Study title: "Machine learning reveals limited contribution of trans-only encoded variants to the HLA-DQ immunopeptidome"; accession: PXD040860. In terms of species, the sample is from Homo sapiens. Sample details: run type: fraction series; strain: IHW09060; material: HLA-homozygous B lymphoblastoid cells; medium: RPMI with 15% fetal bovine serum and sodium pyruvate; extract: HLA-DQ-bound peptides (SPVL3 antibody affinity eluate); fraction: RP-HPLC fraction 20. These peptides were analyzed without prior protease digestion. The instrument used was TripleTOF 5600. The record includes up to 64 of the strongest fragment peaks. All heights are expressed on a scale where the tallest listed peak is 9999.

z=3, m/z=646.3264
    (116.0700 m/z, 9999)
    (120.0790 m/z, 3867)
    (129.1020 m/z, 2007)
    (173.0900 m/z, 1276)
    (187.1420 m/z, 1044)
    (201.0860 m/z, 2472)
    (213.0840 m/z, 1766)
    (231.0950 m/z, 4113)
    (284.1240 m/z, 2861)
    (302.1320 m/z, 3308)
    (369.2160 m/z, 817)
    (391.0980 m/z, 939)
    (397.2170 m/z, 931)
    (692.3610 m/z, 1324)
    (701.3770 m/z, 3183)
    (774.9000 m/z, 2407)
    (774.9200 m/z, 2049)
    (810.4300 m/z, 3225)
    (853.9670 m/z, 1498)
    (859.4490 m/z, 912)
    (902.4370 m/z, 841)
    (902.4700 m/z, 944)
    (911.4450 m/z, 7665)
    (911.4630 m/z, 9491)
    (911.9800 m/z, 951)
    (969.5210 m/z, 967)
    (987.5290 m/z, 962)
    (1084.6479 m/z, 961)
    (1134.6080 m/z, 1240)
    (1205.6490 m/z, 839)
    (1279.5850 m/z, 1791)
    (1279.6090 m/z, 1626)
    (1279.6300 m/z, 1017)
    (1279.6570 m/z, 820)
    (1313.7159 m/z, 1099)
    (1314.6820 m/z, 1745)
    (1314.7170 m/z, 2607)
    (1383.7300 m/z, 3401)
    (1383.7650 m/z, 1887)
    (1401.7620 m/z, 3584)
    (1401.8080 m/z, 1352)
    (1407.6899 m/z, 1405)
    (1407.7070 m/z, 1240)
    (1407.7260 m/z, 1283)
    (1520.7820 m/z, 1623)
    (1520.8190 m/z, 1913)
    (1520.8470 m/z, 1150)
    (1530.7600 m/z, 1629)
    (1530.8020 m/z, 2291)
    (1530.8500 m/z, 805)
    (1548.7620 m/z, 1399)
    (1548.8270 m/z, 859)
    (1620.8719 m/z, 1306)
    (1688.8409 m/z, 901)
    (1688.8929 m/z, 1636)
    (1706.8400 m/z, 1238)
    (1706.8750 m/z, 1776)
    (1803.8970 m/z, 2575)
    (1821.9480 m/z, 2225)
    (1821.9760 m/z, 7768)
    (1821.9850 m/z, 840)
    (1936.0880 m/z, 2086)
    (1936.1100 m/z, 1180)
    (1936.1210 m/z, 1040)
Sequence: AETIKNVRTATESFASDP, 99%
Mods: none; Precursor mass error: +1.8 ppm; Bond coverage: 9 of 17; Protein's organism: Homo sapiens; Precursor neutral mass: 1935.957 Da
Annotation: y1 116.07; b17 2+ 911.45; y2 231.10; F immonium 120.08; b13 1401.76; b13-H2O 1383.73; b3 302.13; b15 2+ 810.43; b13 2+ 701.38; b3-H2O 284.12; b12 1314.72; b17-H2O 1803.90; b2 201.09; b14 2+ 774.90; b14-H2O 1530.80; b17 1821.95; a14 1520.82; b16 1706.88; y2-H2O 213.08; b16 2+ 853.97; b13-H2O 2+ 692.36; a2 173.09; b10 1084.65; b4-H2O 397.22; b16-H2O 1688.84; b14 1548.83; b17-H2O 2+ 902.44